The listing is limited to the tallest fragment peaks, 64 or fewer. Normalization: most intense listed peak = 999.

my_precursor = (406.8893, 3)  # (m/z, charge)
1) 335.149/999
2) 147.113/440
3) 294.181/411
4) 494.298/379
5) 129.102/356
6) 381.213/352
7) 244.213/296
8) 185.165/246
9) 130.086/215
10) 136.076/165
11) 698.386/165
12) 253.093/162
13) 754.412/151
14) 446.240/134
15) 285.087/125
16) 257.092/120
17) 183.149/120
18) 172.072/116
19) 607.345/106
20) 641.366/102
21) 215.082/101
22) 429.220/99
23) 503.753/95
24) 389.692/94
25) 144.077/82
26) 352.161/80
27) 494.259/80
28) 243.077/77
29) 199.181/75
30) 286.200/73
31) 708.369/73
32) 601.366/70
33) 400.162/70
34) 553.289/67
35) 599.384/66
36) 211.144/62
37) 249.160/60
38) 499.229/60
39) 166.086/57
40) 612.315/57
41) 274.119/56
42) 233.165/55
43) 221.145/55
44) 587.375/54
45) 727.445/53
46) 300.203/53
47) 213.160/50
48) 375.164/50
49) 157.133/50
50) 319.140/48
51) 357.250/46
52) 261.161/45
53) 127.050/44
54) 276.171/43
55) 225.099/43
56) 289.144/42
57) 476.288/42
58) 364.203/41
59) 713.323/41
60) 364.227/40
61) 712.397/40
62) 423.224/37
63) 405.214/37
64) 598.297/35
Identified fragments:
| m/z | ion |
|---|---|
| 129.102 | y1-H2O |
| 130.086 | y1-NH3 |
| 147.113 | y1 |
| 185.165 | a2 |
| 213.160 | b2 |
| 276.171 | y2-H2O |
| 294.181 | y2 |
| 352.161 | int VN(deam)H |
| 400.162 | int N(deam)HF |
| 405.214 | y3-H2O |
| 423.224 | y3 |
| 446.240 | y7++ |
| 494.259 | y4 |
| 499.229 | int VN(deam)HF |
| 503.753 | y8++ |
| 553.289 | y9++ |
| 607.345 | y5 |
| 612.315 | b5 |
| 708.369 | b6-NH3 |
| 754.412 | y6 |
Leading candidate: LVN(deam)HFIAEFK
Estimated probability: 99%
PTMs: deamidation on N3
Molecular formula: C59H87N13O15
Theoretical neutral mass: 1217.6445 Da
Explained intensity: 36%
Bonds covered: 9 of 9
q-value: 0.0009
From protein: Heat shock protein 70, putative (EHI_052860, C4M3S5)
Organism: Entamoeba histolytica
Neutral mass: 1217.646 Da

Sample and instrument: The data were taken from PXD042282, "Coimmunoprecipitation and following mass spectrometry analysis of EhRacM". The sample analysed here came from Entamoeba histolytica HM-1:IMSS. Conditions of this sample: strain: HM-1:IMSS; material: trophozoites; genotype: empty vector (pEhEx-HA mock); treatment: DSP crosslinking; medium: BIS medium; extract: anti-HA co-immunoprecipitation eluate. Proteolysis: trypsin. The peptides were measured on Orbitrap Fusion Lumos.